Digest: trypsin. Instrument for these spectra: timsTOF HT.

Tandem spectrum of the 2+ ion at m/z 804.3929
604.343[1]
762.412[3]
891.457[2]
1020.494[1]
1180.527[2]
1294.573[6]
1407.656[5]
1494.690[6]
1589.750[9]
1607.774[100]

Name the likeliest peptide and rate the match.
#1 ISLNC[+57.0215]EESASNKQK, 99%

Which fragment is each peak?
y5 604.343
y7 762.412
y8 891.457
y9 1020.494
y10 1180.527
y11 1294.573
y12 1407.656
y13 1494.690
parent 1607.774

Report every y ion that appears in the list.
y5, y7, y8, y9, y10, y11, y12 and y13.

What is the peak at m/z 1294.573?
That peak, m/z 1294.573, is y11: the last 11 residues (NCEESASNKQK), charge 1+.

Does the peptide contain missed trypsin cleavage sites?
1 missed, following K12.

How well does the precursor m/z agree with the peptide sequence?
Computed m/z 804.3883, giving +5.7 ppm error.